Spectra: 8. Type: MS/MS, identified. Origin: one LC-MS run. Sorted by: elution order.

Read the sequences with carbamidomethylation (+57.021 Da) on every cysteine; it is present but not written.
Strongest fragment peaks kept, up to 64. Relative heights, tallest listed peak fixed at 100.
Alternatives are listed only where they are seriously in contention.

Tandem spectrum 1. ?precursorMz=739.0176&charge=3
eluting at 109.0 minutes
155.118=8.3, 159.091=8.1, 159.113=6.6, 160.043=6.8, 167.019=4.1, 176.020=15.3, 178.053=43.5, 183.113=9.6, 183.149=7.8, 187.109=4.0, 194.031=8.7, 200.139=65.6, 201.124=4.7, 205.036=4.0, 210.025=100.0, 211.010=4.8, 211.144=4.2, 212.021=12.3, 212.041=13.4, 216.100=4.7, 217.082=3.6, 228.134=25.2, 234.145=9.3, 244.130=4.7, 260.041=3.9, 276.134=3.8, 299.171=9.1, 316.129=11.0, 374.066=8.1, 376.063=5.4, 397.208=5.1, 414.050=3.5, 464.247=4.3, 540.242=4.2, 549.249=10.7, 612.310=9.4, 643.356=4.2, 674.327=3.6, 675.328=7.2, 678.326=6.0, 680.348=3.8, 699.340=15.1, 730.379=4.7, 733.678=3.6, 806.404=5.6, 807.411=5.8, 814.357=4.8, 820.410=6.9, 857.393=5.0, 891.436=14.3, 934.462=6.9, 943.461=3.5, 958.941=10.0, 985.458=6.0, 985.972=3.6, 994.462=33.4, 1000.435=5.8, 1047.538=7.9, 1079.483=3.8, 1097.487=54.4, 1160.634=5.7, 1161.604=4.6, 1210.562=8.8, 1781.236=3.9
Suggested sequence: NIAGFMQDKLPGEDSPSGHSK (prob. 90%)
Mods: none
Calculated mass: 2214.0375 Da
Observed mass: 2214.031 Da
Order taken from the database: N1-I2, G4-K9, G12-D14, P16-H19, S20-K21
Peak identities:
155.118=8.3 ?, 159.091=8.1 ?, 159.113=6.6 ?, 160.043=6.8 ?, 167.019=4.1 ?, 176.020=15.3 ?, 178.053=43.5 ?, 183.113=9.6 ?, 183.149=7.8 ?, 187.109=4.0 ?, 194.031=8.7 ?, 200.139=65.6 a2, 201.124=4.7 ?, 205.036=4.0 ?, 210.025=100.0 ?, 211.010=4.8 ?, 211.144=4.2 ?, 212.021=12.3 ?, 212.041=13.4 ?, 216.100=4.7 ?, 217.082=3.6 ?, 228.134=25.2 b2, 234.145=9.3 y2, 244.130=4.7 ?, 260.041=3.9 ?, 276.134=3.8 internal-AGF, 299.171=9.1 b3, 316.129=11.0 ?, 374.066=8.1 ?, 376.063=5.4 ?, 397.208=5.1 internal-LPGE, 414.050=3.5 ?, 464.247=4.3 ?, 540.242=4.2 y11-H2O++, 549.249=10.7 y11++, 612.310=9.4 y6, 643.356=4.2 ?, 674.327=3.6 ?, 675.328=7.2 ?, 678.326=6.0 ?, 680.348=3.8 ?, 699.340=15.1 y7, 730.379=4.7 ?, 733.678=3.6 ?, 806.404=5.6 ?, 807.411=5.8 ?, 814.357=4.8 ?, 820.410=6.9 ?, 857.393=5.0 ?, 891.436=14.3 ?, 934.462=6.9 ?, 943.461=3.5 ?, 958.941=10.0 y18++, 985.458=6.0 y19-H2O++, 985.972=3.6 ?, 994.462=33.4 y19++, 1000.435=5.8 y10, 1047.538=7.9 ?, 1079.483=3.8 y11-H2O, 1097.487=54.4 y11, 1160.634=5.7 ?, 1161.604=4.6 ?, 1210.562=8.8 y12, 1781.236=3.9 ?
Further peaks fit a co-eluting peptide: WELLQQVDTSTR [z=2] - 316.129 b2 | 464.247 y4 | 806.404 y7 | 934.462 y8 | 1047.538 y9

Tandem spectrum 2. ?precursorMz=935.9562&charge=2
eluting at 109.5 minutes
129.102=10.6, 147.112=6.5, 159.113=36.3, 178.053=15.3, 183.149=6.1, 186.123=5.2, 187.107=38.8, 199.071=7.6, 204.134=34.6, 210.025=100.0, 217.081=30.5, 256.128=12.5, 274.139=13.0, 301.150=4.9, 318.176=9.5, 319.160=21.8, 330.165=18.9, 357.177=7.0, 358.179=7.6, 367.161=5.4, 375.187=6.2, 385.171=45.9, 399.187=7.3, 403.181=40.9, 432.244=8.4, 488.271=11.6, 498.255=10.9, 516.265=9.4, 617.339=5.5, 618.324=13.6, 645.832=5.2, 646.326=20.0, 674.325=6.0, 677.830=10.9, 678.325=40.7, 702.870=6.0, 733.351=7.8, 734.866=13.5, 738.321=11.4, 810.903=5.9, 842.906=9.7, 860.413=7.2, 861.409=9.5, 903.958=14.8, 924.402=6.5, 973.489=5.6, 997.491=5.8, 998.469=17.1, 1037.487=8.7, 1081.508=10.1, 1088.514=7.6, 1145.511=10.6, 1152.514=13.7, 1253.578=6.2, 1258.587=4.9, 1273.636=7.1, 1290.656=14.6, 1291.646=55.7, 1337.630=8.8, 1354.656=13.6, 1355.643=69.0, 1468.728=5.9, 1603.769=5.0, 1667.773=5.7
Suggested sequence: SVSELPIM[Oxidation]HQDWLNGK selected as M+1 (prob. 90%)
Mods: oxidation on M8
Calculated mass: 1868.9091 Da
Observed mass: 1869.898 Da (M+1 peak)
Order taken from the database: S1-V2, P6-M8, H9-D11, W12-L13
Peak identities:
129.102=10.6 y1-H2O, 147.112=6.5 y1, 159.113=36.3 a2, 178.053=15.3 ?, 183.149=6.1 ?, 186.123=5.2 y2-H2O, 187.107=38.8 b2, 199.071=7.6 ?, 204.134=34.6 y2, 210.025=100.0 ?, 217.081=30.5 ?, 256.128=12.5 b3-H2O, 274.139=13.0 b3, 301.150=4.9 y3-NH3, 318.176=9.5 y3, 319.160=21.8 ?, 330.165=18.9 internal-SEL, 357.177=7.0 ?, 358.179=7.6 internal-PIM[Oxidation], 367.161=5.4 ?, 375.187=6.2 a4, 385.171=45.9 b4-H2O, 399.187=7.3 ?, 403.181=40.9 b4, 432.244=8.4 ?, 488.271=11.6 a5, 498.255=10.9 b5-H2O, 516.265=9.4 b5, 617.339=5.5 y5, 618.324=13.6 ?, 645.832=5.2 y11-CH4SO++, 646.326=20.0 ?, 674.325=6.0 ?, 677.830=10.9 y11++, 678.325=40.7 ?, 702.870=6.0 ?, 733.351=7.8 ?, 734.866=13.5 ?, 738.321=11.4 internal-PIM[Oxidation]HQD, 810.903=5.9 ?, 842.906=9.7 ?, 860.413=7.2 ?, 861.409=9.5 ?, 903.958=14.8 ?, 924.402=6.5 ?, 973.489=5.6 ?, 997.491=5.8 y8, 998.469=17.1 ?, 1037.487=8.7 ?, 1081.508=10.1 ?, 1088.514=7.6 ?, 1145.511=10.6 ?, 1152.514=13.7 ?, 1253.578=6.2 b11, 1258.587=4.9 ?, 1273.636=7.1 ?, 1290.656=14.6 y11-CH4SO, 1291.646=55.7 ?, 1337.630=8.8 y11-NH3, 1354.656=13.6 y11, 1355.643=69.0 ?, 1468.728=5.9 ?, 1603.769=5.0 ?, 1667.773=5.7 ?

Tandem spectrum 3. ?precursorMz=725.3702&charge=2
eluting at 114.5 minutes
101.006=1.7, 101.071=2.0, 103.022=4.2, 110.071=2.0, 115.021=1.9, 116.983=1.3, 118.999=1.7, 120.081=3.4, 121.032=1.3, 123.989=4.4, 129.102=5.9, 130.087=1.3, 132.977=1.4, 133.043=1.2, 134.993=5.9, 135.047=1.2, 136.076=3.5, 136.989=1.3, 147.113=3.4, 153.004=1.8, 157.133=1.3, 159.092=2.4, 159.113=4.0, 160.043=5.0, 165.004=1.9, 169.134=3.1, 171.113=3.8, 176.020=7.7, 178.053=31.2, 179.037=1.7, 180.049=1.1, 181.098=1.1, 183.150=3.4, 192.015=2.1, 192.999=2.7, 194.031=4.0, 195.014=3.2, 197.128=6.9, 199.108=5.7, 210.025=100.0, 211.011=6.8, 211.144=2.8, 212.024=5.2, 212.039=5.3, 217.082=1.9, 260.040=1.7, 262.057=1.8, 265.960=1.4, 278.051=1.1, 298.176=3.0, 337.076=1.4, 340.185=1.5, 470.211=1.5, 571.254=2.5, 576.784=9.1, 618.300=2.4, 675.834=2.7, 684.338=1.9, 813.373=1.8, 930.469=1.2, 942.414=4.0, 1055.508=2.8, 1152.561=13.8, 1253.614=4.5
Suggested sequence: VPTPLEEITCYK (prob. 99%)
Mods: only the fixed ones
Calculated mass: 1448.7221 Da
Observed mass: 1448.726 Da
Order taken from the database: L5-E7, C10-Y11
Peak identities:
101.006=1.7 ?, 101.071=2.0 ?, 103.022=4.2 ?, 110.071=2.0 ?, 115.021=1.9 ?, 116.983=1.3 ?, 118.999=1.7 ?, 120.081=3.4 ?, 121.032=1.3 ?, 123.989=4.4 ?, 129.102=5.9 y1-H2O, 130.087=1.3 y1-NH3, 132.977=1.4 ?, 133.043=1.2 immonium C(cam), 134.993=5.9 ?, 135.047=1.2 ?, 136.076=3.5 immonium Y, 136.989=1.3 ?, 147.113=3.4 y1, 153.004=1.8 ?, 157.133=1.3 ?, 159.092=2.4 ?, 159.113=4.0 ?, 160.043=5.0 ?, 165.004=1.9 ?, 169.134=3.1 a2, 171.113=3.8 ?, 176.020=7.7 ?, 178.053=31.2 ?, 179.037=1.7 ?, 180.049=1.1 ?, 181.098=1.1 ?, 183.150=3.4 ?, 192.015=2.1 ?, 192.999=2.7 ?, 194.031=4.0 ?, 195.014=3.2 ?, 197.128=6.9 b2, 199.108=5.7 ?, 210.025=100.0 ?, 211.011=6.8 ?, 211.144=2.8 ?, 212.024=5.2 ?, 212.039=5.3 ?, 217.082=1.9 ?, 260.040=1.7 ?, 262.057=1.8 ?, 265.960=1.4 ?, 278.051=1.1 ?, 298.176=3.0 b3, 337.076=1.4 ?, 340.185=1.5 internal-PLE, 470.211=1.5 y3, 571.254=2.5 y4, 576.784=9.1 y9++, 618.300=2.4 y10-H2O++, 675.834=2.7 y11++, 684.338=1.9 y5, 813.373=1.8 ?, 930.469=1.2 ?, 942.414=4.0 ?, 1055.508=2.8 y8, 1152.561=13.8 y9, 1253.614=4.5 y10

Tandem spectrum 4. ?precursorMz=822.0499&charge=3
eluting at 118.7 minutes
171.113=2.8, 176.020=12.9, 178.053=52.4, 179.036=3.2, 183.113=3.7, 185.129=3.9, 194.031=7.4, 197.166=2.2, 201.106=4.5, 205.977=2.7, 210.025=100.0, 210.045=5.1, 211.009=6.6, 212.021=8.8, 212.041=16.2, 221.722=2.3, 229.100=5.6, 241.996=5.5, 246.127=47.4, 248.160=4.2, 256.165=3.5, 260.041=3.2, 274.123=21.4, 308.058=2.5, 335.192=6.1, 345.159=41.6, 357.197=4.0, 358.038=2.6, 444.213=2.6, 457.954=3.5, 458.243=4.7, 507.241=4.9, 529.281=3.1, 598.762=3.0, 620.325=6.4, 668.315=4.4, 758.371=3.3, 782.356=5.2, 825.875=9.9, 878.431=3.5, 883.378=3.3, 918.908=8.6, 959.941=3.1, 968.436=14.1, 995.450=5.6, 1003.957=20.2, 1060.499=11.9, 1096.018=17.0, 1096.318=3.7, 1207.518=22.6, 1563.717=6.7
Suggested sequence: CLALAVADSPMKPDEMDLGDSTK (prob. 99%)
Mods: only the fixed ones
Calculated mass: 2463.1331 Da
Observed mass: 2463.128 Da
Order taken from the database: C1-L2, P10-M11, P13-D17, G19-D20, T22-K23
Peak identities:
171.113=2.8 internal-AV, 176.020=12.9 ?, 178.053=52.4 ?, 179.036=3.2 ?, 183.113=3.7 ?, 185.129=3.9 internal-LA, 194.031=7.4 ?, 197.166=2.2 ?, 201.106=4.5 internal-PM-CO, 205.977=2.7 ?, 210.025=100.0 ?, 210.045=5.1 ?, 211.009=6.6 ?, 212.021=8.8 ?, 212.041=16.2 ?, 221.722=2.3 ?, 229.100=5.6 internal-PM, 241.996=5.5 ?, 246.127=47.4 a2, 248.160=4.2 y2, 256.165=3.5 internal-ALA, 260.041=3.2 ?, 274.123=21.4 b2, 308.058=2.5 ?, 335.192=6.1 y3, 345.159=41.6 b3, 357.197=4.0 internal-PMK, 358.038=2.6 ?, 444.213=2.6 ?, 457.954=3.5 ?, 458.243=4.7 b4, 507.241=4.9 y5, 529.281=3.1 b5, 598.762=3.0 ?, 620.325=6.4 y6, 668.315=4.4 y12++, 758.371=3.3 ?, 782.356=5.2 y14++, 825.875=9.9 y15++, 878.431=3.5 ?, 883.378=3.3 y16++, 918.908=8.6 y17++, 959.941=3.1 ?, 968.436=14.1 y18++, 995.450=5.6 ?, 1003.957=20.2 y19++, 1060.499=11.9 y20++, 1096.018=17.0 y21++, 1096.318=3.7 ?, 1207.518=22.6 y11, 1563.717=6.7 y14

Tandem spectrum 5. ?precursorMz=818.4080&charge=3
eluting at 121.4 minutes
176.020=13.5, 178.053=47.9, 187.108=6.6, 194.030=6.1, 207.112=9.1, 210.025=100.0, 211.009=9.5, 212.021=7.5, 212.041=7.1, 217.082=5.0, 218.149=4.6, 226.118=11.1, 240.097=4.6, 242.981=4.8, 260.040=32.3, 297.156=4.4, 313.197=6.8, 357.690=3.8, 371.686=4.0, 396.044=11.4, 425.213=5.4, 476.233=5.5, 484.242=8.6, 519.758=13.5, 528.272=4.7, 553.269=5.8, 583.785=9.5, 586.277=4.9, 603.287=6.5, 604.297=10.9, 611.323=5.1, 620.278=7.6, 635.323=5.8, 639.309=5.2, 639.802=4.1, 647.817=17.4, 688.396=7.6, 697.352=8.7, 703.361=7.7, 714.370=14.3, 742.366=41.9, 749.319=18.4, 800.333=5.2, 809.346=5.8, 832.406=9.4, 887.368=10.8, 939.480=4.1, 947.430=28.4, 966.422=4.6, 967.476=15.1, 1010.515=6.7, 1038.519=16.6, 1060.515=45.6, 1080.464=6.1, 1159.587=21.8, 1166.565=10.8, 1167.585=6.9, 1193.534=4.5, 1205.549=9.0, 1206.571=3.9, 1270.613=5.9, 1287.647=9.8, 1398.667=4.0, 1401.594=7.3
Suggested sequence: VGRPSNMPQAQQVIDEVQEEAK (prob. 99%)
Mods: none
Calculated mass: 2452.2016 Da
Observed mass: 2452.202 Da
Order taken from the database: V1-R3, P4-N6, P8-Q9, A21-K22
Peak identities:
176.020=13.5 ?, 178.053=47.9 ?, 187.108=6.6 ?, 194.030=6.1 ?, 207.112=9.1 ?, 210.025=100.0 ?, 211.009=9.5 ?, 212.021=7.5 ?, 212.041=7.1 ?, 217.082=5.0 ?, 218.149=4.6 y2, 226.118=11.1 internal-PQ, 240.097=4.6 ?, 242.981=4.8 ?, 260.040=32.3 ?, 297.156=4.4 b6-H2O++, 313.197=6.8 b3, 357.690=3.8 ?, 371.686=4.0 b7++, 396.044=11.4 ?, 425.213=5.4 internal-PQAQ, 476.233=5.5 y4, 484.242=8.6 b9++, 519.758=13.5 b10++, 528.272=4.7 ?, 553.269=5.8 internal-PQAQQ, 583.785=9.5 b11++, 586.277=4.9 y5-H2O, 603.287=6.5 ?, 604.297=10.9 y5, 611.323=5.1 b6, 620.278=7.6 ?, 635.323=5.8 y11-H2O++, 639.309=5.2 b12-NH3++, 639.802=4.1 ?, 647.817=17.4 b12++, 688.396=7.6 ?, 697.352=8.7 b13++, 703.361=7.7 y6, 714.370=14.3 a7, 742.366=41.9 b7, 749.319=18.4 ?, 800.333=5.2 ?, 809.346=5.8 ?, 832.406=9.4 y7, 887.368=10.8 ?, 939.480=4.1 a9, 947.430=28.4 y8, 966.422=4.6 ?, 967.476=15.1 b9, 1010.515=6.7 a10, 1038.519=16.6 b10, 1060.515=45.6 y9, 1080.464=6.1 ?, 1159.587=21.8 y10, 1166.565=10.8 b11, 1167.585=6.9 ?, 1193.534=4.5 ?, 1205.549=9.0 ?, 1206.571=3.9 ?, 1270.613=5.9 y11-NH3, 1287.647=9.8 y11, 1398.667=4.0 y12-NH3, 1401.594=7.3 ?

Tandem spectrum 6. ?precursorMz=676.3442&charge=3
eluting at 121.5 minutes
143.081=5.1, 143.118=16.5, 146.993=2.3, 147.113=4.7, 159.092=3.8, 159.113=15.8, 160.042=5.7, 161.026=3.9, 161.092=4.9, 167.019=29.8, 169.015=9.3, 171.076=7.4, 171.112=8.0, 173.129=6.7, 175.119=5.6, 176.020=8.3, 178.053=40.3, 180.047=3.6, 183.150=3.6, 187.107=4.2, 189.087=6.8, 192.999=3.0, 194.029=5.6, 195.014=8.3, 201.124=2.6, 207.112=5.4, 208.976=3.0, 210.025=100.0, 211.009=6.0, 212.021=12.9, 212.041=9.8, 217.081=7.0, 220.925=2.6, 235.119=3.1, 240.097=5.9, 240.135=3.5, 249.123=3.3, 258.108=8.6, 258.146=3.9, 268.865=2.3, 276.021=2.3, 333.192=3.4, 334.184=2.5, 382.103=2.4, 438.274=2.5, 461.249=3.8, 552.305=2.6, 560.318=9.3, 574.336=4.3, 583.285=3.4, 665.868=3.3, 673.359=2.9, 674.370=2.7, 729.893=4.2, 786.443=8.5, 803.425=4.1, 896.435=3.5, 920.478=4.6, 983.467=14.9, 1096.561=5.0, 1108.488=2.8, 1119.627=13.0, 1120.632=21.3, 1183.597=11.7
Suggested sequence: STSFEQEVPHVLQGEIAR (prob. 90%)
Mods: none
Calculated mass: 2026.0120 Da
Observed mass: 2026.011 Da
Order taken from the database: S1-T2, S3-Q6, E7-V8, P9-V11, Q13-A17
Peak identities:
143.081=5.1 ?, 143.118=16.5 ?, 146.993=2.3 ?, 147.113=4.7 ?, 159.092=3.8 ?, 159.113=15.8 ?, 160.042=5.7 ?, 161.026=3.9 ?, 161.092=4.9 a2, 167.019=29.8 ?, 169.015=9.3 ?, 171.076=7.4 b2-H2O, 171.112=8.0 ?, 173.129=6.7 ?, 175.119=5.6 y1, 176.020=8.3 ?, 178.053=40.3 ?, 180.047=3.6 ?, 183.150=3.6 ?, 187.107=4.2 ?, 189.087=6.8 b2, 192.999=3.0 ?, 194.029=5.6 ?, 195.014=8.3 ?, 201.124=2.6 ?, 207.112=5.4 ?, 208.976=3.0 ?, 210.025=100.0 ?, 211.009=6.0 ?, 212.021=12.9 ?, 212.041=9.8 ?, 217.081=7.0 ?, 220.925=2.6 ?, 235.119=3.1 ?, 240.097=5.9 ?, 240.135=3.5 ?, 249.123=3.3 ?, 258.108=8.6 b3-H2O, 258.146=3.9 ?, 268.865=2.3 ?, 276.021=2.3 ?, 333.192=3.4 ?, 334.184=2.5 ?, 382.103=2.4 ?, 438.274=2.5 ?, 461.249=3.8 ?, 552.305=2.6 ?, 560.318=9.3 y10++, 574.336=4.3 ?, 583.285=3.4 ?, 665.868=3.3 y12-NH3++, 673.359=2.9 y6, 674.370=2.7 y12++, 729.893=4.2 y13-NH3++, 786.443=8.5 y7, 803.425=4.1 ?, 896.435=3.5 ?, 920.478=4.6 ?, 983.467=14.9 ?, 1096.561=5.0 ?, 1108.488=2.8 ?, 1119.627=13.0 y10, 1120.632=21.3 ?, 1183.597=11.7 ?

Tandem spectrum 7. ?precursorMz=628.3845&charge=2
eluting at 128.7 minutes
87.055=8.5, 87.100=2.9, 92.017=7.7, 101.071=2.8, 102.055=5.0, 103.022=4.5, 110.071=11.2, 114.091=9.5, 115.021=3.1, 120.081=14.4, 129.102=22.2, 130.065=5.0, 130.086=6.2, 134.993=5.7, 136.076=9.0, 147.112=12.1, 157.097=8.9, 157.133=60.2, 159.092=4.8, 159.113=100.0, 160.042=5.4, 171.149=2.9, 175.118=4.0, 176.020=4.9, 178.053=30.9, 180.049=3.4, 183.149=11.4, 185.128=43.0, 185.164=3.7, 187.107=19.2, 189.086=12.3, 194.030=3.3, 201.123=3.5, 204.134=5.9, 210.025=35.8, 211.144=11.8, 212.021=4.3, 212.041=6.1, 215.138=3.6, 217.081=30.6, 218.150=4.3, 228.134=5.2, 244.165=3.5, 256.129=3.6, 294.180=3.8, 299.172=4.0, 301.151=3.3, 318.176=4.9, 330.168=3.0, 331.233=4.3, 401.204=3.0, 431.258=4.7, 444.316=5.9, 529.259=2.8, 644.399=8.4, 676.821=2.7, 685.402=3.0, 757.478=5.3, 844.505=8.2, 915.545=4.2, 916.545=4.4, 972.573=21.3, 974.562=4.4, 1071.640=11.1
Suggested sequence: AIVGASLAEILAK (prob. 99%)
Mods: none
Calculated mass: 1254.7547 Da
Observed mass: 1254.754 Da
Order taken from the database: A1-I2, A8-E9
Peak identities:
87.055=8.5 ?, 87.100=2.9 ?, 92.017=7.7 ?, 101.071=2.8 ?, 102.055=5.0 immonium E, 103.022=4.5 ?, 110.071=11.2 ?, 114.091=9.5 ?, 115.021=3.1 ?, 120.081=14.4 ?, 129.102=22.2 y1-H2O, 130.065=5.0 ?, 130.086=6.2 y1-NH3, 134.993=5.7 ?, 136.076=9.0 ?, 147.112=12.1 y1, 157.097=8.9 ?, 157.133=60.2 a2, 159.092=4.8 ?, 159.113=100.0 ?, 160.042=5.4 ?, 171.149=2.9 ?, 175.118=4.0 ?, 176.020=4.9 ?, 178.053=30.9 ?, 180.049=3.4 ?, 183.149=11.4 ?, 185.128=43.0 b2, 185.164=3.7 ?, 187.107=19.2 ?, 189.086=12.3 ?, 194.030=3.3 ?, 201.123=3.5 y2-NH3, 204.134=5.9 ?, 210.025=35.8 ?, 211.144=11.8 ?, 212.021=4.3 ?, 212.041=6.1 ?, 215.138=3.6 ?, 217.081=30.6 ?, 218.150=4.3 y2, 228.134=5.2 internal-VGA, 244.165=3.5 ?, 256.129=3.6 ?, 294.180=3.8 ?, 299.172=4.0 ?, 301.151=3.3 ?, 318.176=4.9 ?, 330.168=3.0 ?, 331.233=4.3 y3, 401.204=3.0 internal-SLAE, 431.258=4.7 ?, 444.316=5.9 y4, 529.259=2.8 ?, 644.399=8.4 y6, 676.821=2.7 ?, 685.402=3.0 ?, 757.478=5.3 y7, 844.505=8.2 y8, 915.545=4.2 y9, 916.545=4.4 y9 isotope, 972.573=21.3 y10, 974.562=4.4 ?, 1071.640=11.1 y11

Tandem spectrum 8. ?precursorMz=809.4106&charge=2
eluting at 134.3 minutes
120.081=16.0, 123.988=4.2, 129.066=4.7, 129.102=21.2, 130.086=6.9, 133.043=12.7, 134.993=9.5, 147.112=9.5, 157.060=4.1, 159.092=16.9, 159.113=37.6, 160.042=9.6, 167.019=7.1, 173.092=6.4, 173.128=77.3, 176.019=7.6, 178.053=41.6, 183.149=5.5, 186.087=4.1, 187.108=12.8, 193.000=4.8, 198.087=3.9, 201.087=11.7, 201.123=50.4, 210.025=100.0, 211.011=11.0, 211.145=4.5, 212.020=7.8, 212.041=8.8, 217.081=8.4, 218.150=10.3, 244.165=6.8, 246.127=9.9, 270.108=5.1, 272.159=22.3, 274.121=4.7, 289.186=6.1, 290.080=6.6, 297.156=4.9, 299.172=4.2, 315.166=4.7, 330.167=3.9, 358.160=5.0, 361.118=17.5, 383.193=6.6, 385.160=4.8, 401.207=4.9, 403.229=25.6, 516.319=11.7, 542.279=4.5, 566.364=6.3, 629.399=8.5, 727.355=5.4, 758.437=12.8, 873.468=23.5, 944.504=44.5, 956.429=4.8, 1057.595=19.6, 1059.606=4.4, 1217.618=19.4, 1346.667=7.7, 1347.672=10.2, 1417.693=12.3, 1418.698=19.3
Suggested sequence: TVAECLADELINAAK (prob. 99%)
Mods: only the fixed ones
Calculated mass: 1616.8080 Da
Observed mass: 1616.807 Da
Order taken from the database: T1-V2
Peak identities:
120.081=16.0 ?, 123.988=4.2 ?, 129.066=4.7 ?, 129.102=21.2 y1-H2O, 130.086=6.9 y1-NH3, 133.043=12.7 immonium C(cam), 134.993=9.5 ?, 147.112=9.5 y1, 157.060=4.1 ?, 159.092=16.9 ?, 159.113=37.6 ?, 160.042=9.6 ?, 167.019=7.1 ?, 173.092=6.4 internal-AE-CO, 173.128=77.3 a2, 176.019=7.6 ?, 178.053=41.6 ?, 183.149=5.5 ?, 186.087=4.1 internal-NA, 187.108=12.8 ?, 193.000=4.8 ?, 198.087=3.9 ?, 201.087=11.7 internal-AE, 201.123=50.4 b2, 210.025=100.0 ?, 211.011=11.0 ?, 211.145=4.5 ?, 212.020=7.8 ?, 212.041=8.8 ?, 217.081=8.4 ?, 218.150=10.3 y2, 244.165=6.8 a3, 246.127=9.9 internal-CL-CO, 270.108=5.1 ?, 272.159=22.3 b3, 274.121=4.7 internal-CL, 289.186=6.1 y3, 290.080=6.6 internal-EC, 297.156=4.9 ?, 299.172=4.2 internal-INA, 315.166=4.7 ?, 330.167=3.9 ?, 358.160=5.0 internal-DEL, 361.118=17.5 internal-AEC, 383.193=6.6 b4-H2O, 385.160=4.8 ?, 401.207=4.9 b4, 403.229=25.6 y4, 516.319=11.7 y5, 542.279=4.5 ?, 566.364=6.3 ?, 629.399=8.5 y6, 727.355=5.4 b7-H2O, 758.437=12.8 y7, 873.468=23.5 y8, 944.504=44.5 y9, 956.429=4.8 ?, 1057.595=19.6 y10, 1059.606=4.4 ?, 1217.618=19.4 y11, 1346.667=7.7 y12, 1347.672=10.2 y12 isotope, 1417.693=12.3 y13, 1418.698=19.3 y13 isotope

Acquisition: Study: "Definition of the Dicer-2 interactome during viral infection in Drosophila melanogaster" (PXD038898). Sample origin: Drosophila melanogaster. Whole flies lysed, anti-GFP immunoprecipitation (uMACS), methanol/ammonium acetate precipitation, reduction-alkylation, trypsin digestion; nanoLC C18 reversed-phase, Q Exactive Plus, positive mode DDA, HCD; spectral counting. The sample: material: whole adult flies; extract: anti-GFP immunoprecipitate. Enzymatic digestion was performed using trypsin.